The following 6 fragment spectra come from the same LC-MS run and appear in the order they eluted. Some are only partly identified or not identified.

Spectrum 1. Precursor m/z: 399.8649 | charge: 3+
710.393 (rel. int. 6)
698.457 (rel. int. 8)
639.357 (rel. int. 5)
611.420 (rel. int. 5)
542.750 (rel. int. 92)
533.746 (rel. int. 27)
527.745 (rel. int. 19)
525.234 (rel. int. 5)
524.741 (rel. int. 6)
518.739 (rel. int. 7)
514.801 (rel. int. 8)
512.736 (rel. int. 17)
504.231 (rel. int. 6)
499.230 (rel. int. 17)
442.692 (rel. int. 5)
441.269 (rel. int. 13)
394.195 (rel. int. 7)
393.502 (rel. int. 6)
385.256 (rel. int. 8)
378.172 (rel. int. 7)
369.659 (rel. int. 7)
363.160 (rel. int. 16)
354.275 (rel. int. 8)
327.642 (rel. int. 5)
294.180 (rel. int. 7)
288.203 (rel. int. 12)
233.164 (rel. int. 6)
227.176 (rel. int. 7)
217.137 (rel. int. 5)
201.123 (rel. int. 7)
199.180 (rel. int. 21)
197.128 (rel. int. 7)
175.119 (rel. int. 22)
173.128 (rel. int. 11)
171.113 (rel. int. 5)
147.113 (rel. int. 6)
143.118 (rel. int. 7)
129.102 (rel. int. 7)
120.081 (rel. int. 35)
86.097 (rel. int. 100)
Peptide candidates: {"LSIENSDLLR with a calcium ion in place of two protons (+37.947 Da); the site is not settled": "probable"}
Identified fragments:
710.393 (rel. int. 6) (unknown)
698.457 (rel. int. 8) (unknown)
639.357 (rel. int. 5) (unknown)
611.420 (rel. int. 5) (unknown)
542.750 (rel. int. 92) (y9^2)
533.746 (rel. int. 27) (y9-H2O^2)
527.745 (rel. int. 19) (unknown)
525.234 (rel. int. 5) (unknown)
524.741 (rel. int. 6) (unknown)
518.739 (rel. int. 7) (unknown)
514.801 (rel. int. 8) (unknown)
512.736 (rel. int. 17) (unknown)
504.231 (rel. int. 6) (unknown)
499.230 (rel. int. 17) (y8^2)
442.692 (rel. int. 5) (y7^2)
441.269 (rel. int. 13) (unknown)
394.195 (rel. int. 7) (unknown)
393.502 (rel. int. 6) (unknown)
385.256 (rel. int. 8) (unknown)
378.172 (rel. int. 7) (unknown)
369.659 (rel. int. 7) (unknown)
363.160 (rel. int. 16) (unknown)
354.275 (rel. int. 8) (unknown)
327.642 (rel. int. 5) (unknown)
294.180 (rel. int. 7) (unknown)
288.203 (rel. int. 12) (y2)
233.164 (rel. int. 6) (unknown)
227.176 (rel. int. 7) (int LL)
217.137 (rel. int. 5) (unknown)
201.123 (rel. int. 7) (b2)
199.180 (rel. int. 21) (int LL-CO)
197.128 (rel. int. 7) (unknown)
175.119 (rel. int. 22) (y1)
173.128 (rel. int. 11) (a2)
171.113 (rel. int. 5) (unknown)
147.113 (rel. int. 6) (unknown)
143.118 (rel. int. 7) (unknown)
129.102 (rel. int. 7) (unknown)
120.081 (rel. int. 35) (unknown)
86.097 (rel. int. 100) (imm L/I)

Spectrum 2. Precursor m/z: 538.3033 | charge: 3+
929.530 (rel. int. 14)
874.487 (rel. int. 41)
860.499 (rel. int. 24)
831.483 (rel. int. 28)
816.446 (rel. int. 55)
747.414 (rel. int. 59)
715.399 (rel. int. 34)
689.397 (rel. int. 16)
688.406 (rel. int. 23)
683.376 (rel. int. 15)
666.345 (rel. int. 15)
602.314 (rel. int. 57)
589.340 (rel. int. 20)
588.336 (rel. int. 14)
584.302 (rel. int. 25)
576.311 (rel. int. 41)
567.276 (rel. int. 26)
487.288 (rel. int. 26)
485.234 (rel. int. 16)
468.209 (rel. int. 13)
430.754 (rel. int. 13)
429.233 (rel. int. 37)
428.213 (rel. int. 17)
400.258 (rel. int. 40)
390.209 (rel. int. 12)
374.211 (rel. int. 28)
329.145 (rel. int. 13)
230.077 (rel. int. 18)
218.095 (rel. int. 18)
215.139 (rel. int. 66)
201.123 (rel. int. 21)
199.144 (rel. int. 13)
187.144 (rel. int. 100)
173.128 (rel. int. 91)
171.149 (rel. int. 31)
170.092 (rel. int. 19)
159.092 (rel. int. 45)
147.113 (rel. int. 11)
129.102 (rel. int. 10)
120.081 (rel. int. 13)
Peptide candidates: {"VVDNVGVITIDSPGVK selected as M+1": "secure"}
Identified fragments:
929.530 (rel. int. 14) (y9)
874.487 (rel. int. 41) (unknown)
860.499 (rel. int. 24) (unknown)
831.483 (rel. int. 28) (unknown)
816.446 (rel. int. 55) (y8)
747.414 (rel. int. 59) (unknown)
715.399 (rel. int. 34) (y7)
689.397 (rel. int. 16) (unknown)
688.406 (rel. int. 23) (unknown)
683.376 (rel. int. 15) (b7)
666.345 (rel. int. 15) (b7-NH3)
602.314 (rel. int. 57) (y6)
589.340 (rel. int. 20) (unknown)
588.336 (rel. int. 14) (unknown)
584.302 (rel. int. 25) (b6)
576.311 (rel. int. 41) (unknown)
567.276 (rel. int. 26) (b6-NH3)
487.288 (rel. int. 26) (y5)
485.234 (rel. int. 16) (unknown)
468.209 (rel. int. 13) (unknown)
430.754 (rel. int. 13) (unknown)
429.233 (rel. int. 37) (unknown)
428.213 (rel. int. 17) (b4)
400.258 (rel. int. 40) (y4)
390.209 (rel. int. 12) (unknown)
374.211 (rel. int. 28) (unknown)
329.145 (rel. int. 13) (int VDN)
230.077 (rel. int. 18) (unknown)
218.095 (rel. int. 18) (unknown)
215.139 (rel. int. 66) (unknown)
201.123 (rel. int. 21) (unknown)
199.144 (rel. int. 13) (b2)
187.144 (rel. int. 100) (unknown)
173.128 (rel. int. 91) (unknown)
171.149 (rel. int. 31) (a2)
170.092 (rel. int. 19) (unknown)
159.092 (rel. int. 45) (unknown)
147.113 (rel. int. 11) (y1)
129.102 (rel. int. 10) (y1-H2O)
120.081 (rel. int. 13) (unknown)

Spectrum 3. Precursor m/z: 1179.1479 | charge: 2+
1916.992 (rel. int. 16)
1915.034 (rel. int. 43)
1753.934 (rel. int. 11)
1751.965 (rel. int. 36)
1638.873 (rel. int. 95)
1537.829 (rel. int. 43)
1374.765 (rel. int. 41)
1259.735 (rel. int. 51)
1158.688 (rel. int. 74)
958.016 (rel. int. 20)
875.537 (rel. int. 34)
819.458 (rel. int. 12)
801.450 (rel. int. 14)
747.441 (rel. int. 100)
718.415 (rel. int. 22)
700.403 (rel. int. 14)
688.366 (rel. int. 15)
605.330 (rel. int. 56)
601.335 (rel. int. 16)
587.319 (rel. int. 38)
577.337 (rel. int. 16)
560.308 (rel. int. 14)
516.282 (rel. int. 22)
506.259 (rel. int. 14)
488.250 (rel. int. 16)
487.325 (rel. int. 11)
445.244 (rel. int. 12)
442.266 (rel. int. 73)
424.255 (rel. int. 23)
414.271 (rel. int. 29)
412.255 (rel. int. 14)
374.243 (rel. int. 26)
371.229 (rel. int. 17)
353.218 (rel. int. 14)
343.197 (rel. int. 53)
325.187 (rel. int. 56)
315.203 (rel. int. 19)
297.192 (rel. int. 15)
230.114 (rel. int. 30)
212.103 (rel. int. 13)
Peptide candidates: {"AASLVYITYDTPSVKPYINIK selected as M+1": "secure"}
Identified fragments:
1916.992 (rel. int. 16) (unknown)
1915.034 (rel. int. 43) (y16)
1753.934 (rel. int. 11) (unknown)
1751.965 (rel. int. 36) (y15)
1638.873 (rel. int. 95) (y14)
1537.829 (rel. int. 43) (y13)
1374.765 (rel. int. 41) (y12)
1259.735 (rel. int. 51) (y11)
1158.688 (rel. int. 74) (y10)
958.016 (rel. int. 20) (y16^2)
875.537 (rel. int. 34) (y7)
819.458 (rel. int. 12) (b8)
801.450 (rel. int. 14) (b8-H2O)
747.441 (rel. int. 100) (y6)
718.415 (rel. int. 22) (b7)
700.403 (rel. int. 14) (b7-H2O)
688.366 (rel. int. 15) (unknown)
605.330 (rel. int. 56) (b6)
601.335 (rel. int. 16) (int PYINI)
587.319 (rel. int. 38) (b6-H2O)
577.337 (rel. int. 16) (a6)
560.308 (rel. int. 14) (unknown)
516.282 (rel. int. 22) (unknown)
506.259 (rel. int. 14) (unknown)
488.250 (rel. int. 16) (int PYIN)
487.325 (rel. int. 11) (y4)
445.244 (rel. int. 12) (unknown)
442.266 (rel. int. 73) (b5)
424.255 (rel. int. 23) (b5-H2O)
414.271 (rel. int. 29) (a5)
412.255 (rel. int. 14) (int PSVK)
374.243 (rel. int. 26) (y3)
371.229 (rel. int. 17) (int ASLV)
353.218 (rel. int. 14) (unknown)
343.197 (rel. int. 53) (b4)
325.187 (rel. int. 56) (b4-H2O)
315.203 (rel. int. 19) (a4)
297.192 (rel. int. 15) (unknown)
230.114 (rel. int. 30) (b3)
212.103 (rel. int. 13) (b3-H2O)

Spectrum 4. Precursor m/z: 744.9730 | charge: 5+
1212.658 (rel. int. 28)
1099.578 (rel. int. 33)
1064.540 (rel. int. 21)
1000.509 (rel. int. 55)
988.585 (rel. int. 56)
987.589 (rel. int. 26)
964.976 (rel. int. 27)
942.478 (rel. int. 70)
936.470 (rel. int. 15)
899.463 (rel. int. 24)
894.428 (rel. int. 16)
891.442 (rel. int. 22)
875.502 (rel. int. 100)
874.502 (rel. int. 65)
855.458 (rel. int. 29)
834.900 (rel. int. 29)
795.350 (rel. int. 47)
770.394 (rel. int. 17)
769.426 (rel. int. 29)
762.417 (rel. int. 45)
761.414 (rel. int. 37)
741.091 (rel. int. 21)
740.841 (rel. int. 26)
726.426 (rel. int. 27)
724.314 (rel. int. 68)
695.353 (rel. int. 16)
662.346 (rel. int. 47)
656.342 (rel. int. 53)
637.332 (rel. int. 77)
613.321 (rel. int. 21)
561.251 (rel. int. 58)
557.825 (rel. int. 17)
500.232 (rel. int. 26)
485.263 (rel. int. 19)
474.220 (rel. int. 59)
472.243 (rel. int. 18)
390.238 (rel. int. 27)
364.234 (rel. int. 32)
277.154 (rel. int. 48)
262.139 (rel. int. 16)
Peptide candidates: {"LHIYELQGNDLNQIHELTHLGAVTDVAYSPDDK selected as M+2": "favoured", "LHIYELQGNDLN[+0.9840]QIHELTHLGAVTDVAYSPDDK selected as M+1": "outside chance", "LHIYELQGN[+0.9840]DLNQIHELTHLGAVTDVAYSPDDK selected as M+1": "outside chance"}
Identified fragments, taking the likeliest candidate:
1212.658 (rel. int. 28) (unknown)
1099.578 (rel. int. 33) (unknown)
1064.540 (rel. int. 21) (unknown)
1000.509 (rel. int. 55) (unknown)
988.585 (rel. int. 56) (unknown)
987.589 (rel. int. 26) (unknown)
964.976 (rel. int. 27) (unknown)
942.478 (rel. int. 70) (b25^3)
936.470 (rel. int. 15) (unknown)
899.463 (rel. int. 24) (unknown)
894.428 (rel. int. 16) (y8)
891.442 (rel. int. 22) (unknown)
875.502 (rel. int. 100) (unknown)
874.502 (rel. int. 65) (unknown)
855.458 (rel. int. 29) (unknown)
834.900 (rel. int. 29) (unknown)
795.350 (rel. int. 47) (y7)
770.394 (rel. int. 17) (y21^3)
769.426 (rel. int. 29) (b6)
762.417 (rel. int. 45) (unknown)
761.414 (rel. int. 37) (unknown)
741.091 (rel. int. 21) (unknown)
740.841 (rel. int. 26) (unknown)
726.426 (rel. int. 27) (unknown)
724.314 (rel. int. 68) (y6)
695.353 (rel. int. 16) (unknown)
662.346 (rel. int. 47) (unknown)
656.342 (rel. int. 53) (b5)
637.332 (rel. int. 77) (unknown)
613.321 (rel. int. 21) (unknown)
561.251 (rel. int. 58) (y5)
557.825 (rel. int. 17) (unknown)
500.232 (rel. int. 26) (unknown)
485.263 (rel. int. 19) (unknown)
474.220 (rel. int. 59) (y4)
472.243 (rel. int. 18) (unknown)
390.238 (rel. int. 27) (unknown)
364.234 (rel. int. 32) (b3)
277.154 (rel. int. 48) (unknown)
262.139 (rel. int. 16) (y2)

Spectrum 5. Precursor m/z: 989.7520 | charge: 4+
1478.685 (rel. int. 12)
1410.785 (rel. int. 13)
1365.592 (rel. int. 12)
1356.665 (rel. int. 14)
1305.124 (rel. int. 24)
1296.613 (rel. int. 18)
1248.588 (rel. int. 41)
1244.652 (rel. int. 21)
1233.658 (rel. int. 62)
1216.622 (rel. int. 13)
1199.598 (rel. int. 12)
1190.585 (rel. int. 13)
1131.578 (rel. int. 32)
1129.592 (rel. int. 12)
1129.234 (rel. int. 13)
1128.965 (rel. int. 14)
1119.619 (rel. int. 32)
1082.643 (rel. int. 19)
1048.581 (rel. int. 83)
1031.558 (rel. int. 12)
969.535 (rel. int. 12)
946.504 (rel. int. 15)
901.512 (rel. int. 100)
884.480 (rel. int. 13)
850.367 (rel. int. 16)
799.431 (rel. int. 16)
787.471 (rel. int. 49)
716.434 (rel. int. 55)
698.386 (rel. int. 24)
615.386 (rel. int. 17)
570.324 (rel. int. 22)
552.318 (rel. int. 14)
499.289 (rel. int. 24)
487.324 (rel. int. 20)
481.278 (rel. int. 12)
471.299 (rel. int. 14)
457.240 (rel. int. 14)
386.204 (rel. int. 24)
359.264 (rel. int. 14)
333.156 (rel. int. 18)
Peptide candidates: {"LGGSALAQTFGQLGEESPDVHNATDLINAFNATQQLVK selected as M+1": "probable"}
Identified fragments:
1478.685 (rel. int. 12) (unknown)
1410.785 (rel. int. 13) (unknown)
1365.592 (rel. int. 12) (unknown)
1356.665 (rel. int. 14) (unknown)
1305.124 (rel. int. 24) (b26^2)
1296.613 (rel. int. 18) (b26-NH3^2)
1248.588 (rel. int. 41) (b25^2)
1244.652 (rel. int. 21) (b13)
1233.658 (rel. int. 62) (y11)
1216.622 (rel. int. 13) (y11-NH3)
1199.598 (rel. int. 12) (unknown)
1190.585 (rel. int. 13) (y33^3)
1131.578 (rel. int. 32) (b12)
1129.592 (rel. int. 12) (unknown)
1129.234 (rel. int. 13) (y31^3)
1128.965 (rel. int. 14) (unknown)
1119.619 (rel. int. 32) (y10)
1082.643 (rel. int. 19) (unknown)
1048.581 (rel. int. 83) (y9)
1031.558 (rel. int. 12) (y9-NH3)
969.535 (rel. int. 12) (unknown)
946.504 (rel. int. 15) (b10)
901.512 (rel. int. 100) (y8)
884.480 (rel. int. 13) (y8-NH3)
850.367 (rel. int. 16) (unknown)
799.431 (rel. int. 16) (b9)
787.471 (rel. int. 49) (y7)
716.434 (rel. int. 55) (y6)
698.386 (rel. int. 24) (b8)
615.386 (rel. int. 17) (y5)
570.324 (rel. int. 22) (b7)
552.318 (rel. int. 14) (b7-H2O)
499.289 (rel. int. 24) (b6)
487.324 (rel. int. 20) (y4)
481.278 (rel. int. 12) (b6-H2O)
471.299 (rel. int. 14) (unknown)
457.240 (rel. int. 14) (unknown)
386.204 (rel. int. 24) (b5)
359.264 (rel. int. 14) (y3)
333.156 (rel. int. 18) (int FGQ)

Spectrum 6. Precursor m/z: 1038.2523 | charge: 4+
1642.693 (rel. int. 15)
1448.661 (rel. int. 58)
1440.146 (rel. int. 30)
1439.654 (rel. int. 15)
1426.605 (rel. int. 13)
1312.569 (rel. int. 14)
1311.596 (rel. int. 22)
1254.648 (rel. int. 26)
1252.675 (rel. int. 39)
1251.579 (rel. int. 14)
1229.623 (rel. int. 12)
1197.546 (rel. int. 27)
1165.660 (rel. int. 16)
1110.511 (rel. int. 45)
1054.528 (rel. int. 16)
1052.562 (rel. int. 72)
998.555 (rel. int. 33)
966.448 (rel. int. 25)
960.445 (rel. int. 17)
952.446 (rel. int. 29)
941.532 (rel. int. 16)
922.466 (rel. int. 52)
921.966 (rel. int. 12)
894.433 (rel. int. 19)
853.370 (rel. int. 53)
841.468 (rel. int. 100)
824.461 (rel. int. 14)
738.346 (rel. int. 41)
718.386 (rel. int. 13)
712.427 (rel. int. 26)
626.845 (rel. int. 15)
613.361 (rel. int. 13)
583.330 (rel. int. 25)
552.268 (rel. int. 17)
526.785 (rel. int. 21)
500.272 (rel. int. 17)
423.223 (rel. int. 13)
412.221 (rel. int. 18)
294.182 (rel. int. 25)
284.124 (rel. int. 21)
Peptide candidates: {"DILKELEPNLSPADLNEMIKEIDTDNSGTVDWEEFK selected as M+2": "favoured", "DILKELEPNLSPADLN[+0.9840]EMIKEIDTDNSGTVDWEEFK selected as M+1": "outside chance"}
Identified fragments, taking the likeliest candidate:
1642.693 (rel. int. 15) (y14)
1448.661 (rel. int. 58) (y25^2)
1440.146 (rel. int. 30) (y25-NH3^2)
1439.654 (rel. int. 15) (y25-H2O^2)
1426.605 (rel. int. 13) (y12)
1312.569 (rel. int. 14) (unknown)
1311.596 (rel. int. 22) (y11)
1254.648 (rel. int. 26) (unknown)
1252.675 (rel. int. 39) (b11)
1251.579 (rel. int. 14) (unknown)
1229.623 (rel. int. 12) (unknown)
1197.546 (rel. int. 27) (y10)
1165.660 (rel. int. 16) (b10)
1110.511 (rel. int. 45) (y9)
1054.528 (rel. int. 16) (unknown)
1052.562 (rel. int. 72) (b9)
998.555 (rel. int. 33) (unknown)
966.448 (rel. int. 25) (unknown)
960.445 (rel. int. 17) (unknown)
952.446 (rel. int. 29) (y7)
941.532 (rel. int. 16) (unknown)
922.466 (rel. int. 52) (unknown)
921.966 (rel. int. 12) (unknown)
894.433 (rel. int. 19) (unknown)
853.370 (rel. int. 53) (y6)
841.468 (rel. int. 100) (b7)
824.461 (rel. int. 14) (unknown)
738.346 (rel. int. 41) (y5)
718.386 (rel. int. 13) (unknown)
712.427 (rel. int. 26) (b6)
626.845 (rel. int. 15) (b11^2)
613.361 (rel. int. 13) (unknown)
583.330 (rel. int. 25) (b10^2)
552.268 (rel. int. 17) (y4)
526.785 (rel. int. 21) (b9^2)
500.272 (rel. int. 17) (int KELE)
423.223 (rel. int. 13) (y3)
412.221 (rel. int. 18) (int PNLS)
294.182 (rel. int. 25) (y2)
284.124 (rel. int. 21) (int PAD)

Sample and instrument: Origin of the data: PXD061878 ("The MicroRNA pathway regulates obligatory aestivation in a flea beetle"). Organism(s): Psylliodes chrysocephalus. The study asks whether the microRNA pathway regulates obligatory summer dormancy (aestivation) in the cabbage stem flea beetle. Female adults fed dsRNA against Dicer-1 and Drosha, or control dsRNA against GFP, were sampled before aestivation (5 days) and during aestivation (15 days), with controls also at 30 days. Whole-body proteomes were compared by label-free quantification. Enzyme used for proteolysis: trypsin. The peptide ions were fragmented by HCD; the mass spectrometer was Q Exactive.